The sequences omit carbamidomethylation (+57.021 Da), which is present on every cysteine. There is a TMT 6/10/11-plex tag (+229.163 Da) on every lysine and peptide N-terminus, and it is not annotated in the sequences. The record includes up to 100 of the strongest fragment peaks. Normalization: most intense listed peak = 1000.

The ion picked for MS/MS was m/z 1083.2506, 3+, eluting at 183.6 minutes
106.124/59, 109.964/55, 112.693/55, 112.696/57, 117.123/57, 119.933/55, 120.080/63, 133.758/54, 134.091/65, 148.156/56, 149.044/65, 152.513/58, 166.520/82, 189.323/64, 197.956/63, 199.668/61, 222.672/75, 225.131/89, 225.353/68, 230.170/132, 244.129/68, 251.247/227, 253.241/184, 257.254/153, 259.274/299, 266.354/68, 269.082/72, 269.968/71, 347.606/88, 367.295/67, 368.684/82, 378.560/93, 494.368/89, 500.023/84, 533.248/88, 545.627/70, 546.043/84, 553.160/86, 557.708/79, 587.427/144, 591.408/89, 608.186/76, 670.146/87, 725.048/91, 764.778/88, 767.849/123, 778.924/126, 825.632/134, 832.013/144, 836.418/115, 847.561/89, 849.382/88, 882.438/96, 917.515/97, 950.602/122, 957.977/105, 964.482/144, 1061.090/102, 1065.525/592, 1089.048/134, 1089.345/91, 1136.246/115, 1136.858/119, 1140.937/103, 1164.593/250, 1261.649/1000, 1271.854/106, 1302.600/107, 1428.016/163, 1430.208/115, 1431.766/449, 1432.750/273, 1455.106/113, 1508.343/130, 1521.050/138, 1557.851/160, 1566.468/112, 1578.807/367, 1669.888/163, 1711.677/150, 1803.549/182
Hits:
- KYVTFSGGEELFGLPVTQYQELQR, probability 0.90
Mods: only the fixed ones
Chemical formula: C144[13C]8H233N33[15N]2O43
Theoretical neutral mass: 3246.7331 Da
Share of listed intensity explained: 35%
Taxon: Mytilus galloprovincialis
Measured neutral mass: 3246.730 Da
What each peak is:
* 836.42 = y6+
* 964.48 = y7+
* 1065.53 = y8+
* 1164.59 = y9+
* 1261.65 = y10+
* 1431.77 = y12+
* 1578.81 = y13+
* 587.43 = b1+
* 950.60 = b4+
* 778.92 = b10++
* 1669.89 = b11+
* 120.08 = imm. F
* 230.17 = intact tag

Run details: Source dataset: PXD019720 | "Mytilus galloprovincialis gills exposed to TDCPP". Organism(s): Mytilus galloprovincialis. The digestion used trypsin. The spectra were recorded on LTQ Orbitrap Elite.